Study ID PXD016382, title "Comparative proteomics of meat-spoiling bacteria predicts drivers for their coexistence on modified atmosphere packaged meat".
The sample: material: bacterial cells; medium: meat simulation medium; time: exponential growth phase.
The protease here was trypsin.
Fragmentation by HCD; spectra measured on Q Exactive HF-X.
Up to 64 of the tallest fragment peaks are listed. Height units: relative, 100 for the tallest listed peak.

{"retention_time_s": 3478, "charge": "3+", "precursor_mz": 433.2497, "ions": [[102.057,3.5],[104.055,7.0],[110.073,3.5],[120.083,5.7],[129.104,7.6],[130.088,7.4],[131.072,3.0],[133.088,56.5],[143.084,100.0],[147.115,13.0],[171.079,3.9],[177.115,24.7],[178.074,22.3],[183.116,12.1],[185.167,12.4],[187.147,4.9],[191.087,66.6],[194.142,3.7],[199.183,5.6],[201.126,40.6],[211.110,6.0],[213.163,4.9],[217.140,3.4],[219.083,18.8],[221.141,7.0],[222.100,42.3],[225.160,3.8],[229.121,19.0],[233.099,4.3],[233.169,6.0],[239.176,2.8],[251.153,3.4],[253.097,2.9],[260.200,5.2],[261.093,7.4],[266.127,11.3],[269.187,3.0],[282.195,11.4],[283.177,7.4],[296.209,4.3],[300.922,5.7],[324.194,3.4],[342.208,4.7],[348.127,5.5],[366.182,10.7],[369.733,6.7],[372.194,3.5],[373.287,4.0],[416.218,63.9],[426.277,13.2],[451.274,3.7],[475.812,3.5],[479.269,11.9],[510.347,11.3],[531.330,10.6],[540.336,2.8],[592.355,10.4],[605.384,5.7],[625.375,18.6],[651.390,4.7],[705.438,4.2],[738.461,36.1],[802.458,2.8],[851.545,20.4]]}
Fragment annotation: imm. E = 102.057 | imm. M = 104.055 | imm. H = 110.073 | y_1-H2O = 129.104 | y_1-NH3 = 130.088 | y_1 = 147.115 | y_3^2+ = 187.147 | a_2 = 191.087 | b_2 = 219.083 | y_2 = 260.200 | internal-EVI-H2O = 324.194 | internal-EVI = 342.208 | b_3 = 348.127 | internal-LDH = 366.182 | y_6^2+ = 369.733 | y_3 = 373.287 | y_7^2+ = 426.277 | y_8^2+ = 475.812 | internal-ILDH = 479.269 | y_4 = 510.347 | y_9-H2O^2+ = 531.330 | y_9^2+ = 540.336 | y_5 = 625.375 | y_6 = 738.461 | y_7 = 851.545
Leading candidate: SMEVILDHLLK
Confidence: 99%
Modifications: none
Explained intensity: 36%
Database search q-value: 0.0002
Measured neutral mass: 1296.727 Da